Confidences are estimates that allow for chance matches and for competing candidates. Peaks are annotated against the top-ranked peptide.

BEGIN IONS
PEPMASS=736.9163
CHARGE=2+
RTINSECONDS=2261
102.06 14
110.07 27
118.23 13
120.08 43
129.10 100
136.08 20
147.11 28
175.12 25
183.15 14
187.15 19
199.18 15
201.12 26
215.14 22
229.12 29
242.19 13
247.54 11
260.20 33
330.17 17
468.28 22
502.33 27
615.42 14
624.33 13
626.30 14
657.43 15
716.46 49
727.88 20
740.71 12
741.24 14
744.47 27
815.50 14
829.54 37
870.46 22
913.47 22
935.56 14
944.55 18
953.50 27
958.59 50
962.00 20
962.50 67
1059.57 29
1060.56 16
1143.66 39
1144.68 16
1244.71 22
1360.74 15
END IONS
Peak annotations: {"imm. E": 102.06, "y1-18": 129.10, "y1": 147.11, "a2": 201.12, "b2": 229.12, "y2-18": 242.19, "y2": 260.20, "b3": 330.17, "y4": 502.33, "y5": 615.42, "y6": 716.46, "y7": 829.54, "b9-18": 953.50, "y8": 958.59, "y10": 1143.66, "y11": 1244.71}
Hits: {"LDTGQELTLLELK": "secure, 99%"}
Theoretical neutral mass: 1471.8134 Da
Error: +3.2 ppm
Intensity explained: 47%
Bond coverage: 9 of 12
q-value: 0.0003
Source protein: DNA topoisomerase 1 (topA, A0A4V0YRD0)
Neutral mass: 1471.818 Da

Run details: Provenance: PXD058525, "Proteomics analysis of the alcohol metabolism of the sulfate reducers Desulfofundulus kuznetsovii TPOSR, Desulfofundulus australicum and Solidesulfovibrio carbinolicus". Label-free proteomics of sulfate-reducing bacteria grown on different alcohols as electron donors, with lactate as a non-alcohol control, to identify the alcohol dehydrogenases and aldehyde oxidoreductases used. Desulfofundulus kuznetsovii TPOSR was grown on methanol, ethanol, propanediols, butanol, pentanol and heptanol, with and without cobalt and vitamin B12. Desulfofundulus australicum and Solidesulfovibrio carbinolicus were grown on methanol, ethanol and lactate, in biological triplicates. Sample conditions: material: cells; genotype: wild type; treatment: electron donor: methanol; dose: 20 mM; medium: sulfate basal medium with cobalt and vitamin B12; time: mid-exponential phase. Cleaved with trypsin. Instrument = Orbitrap Exploris 480; fragmentation = HCD.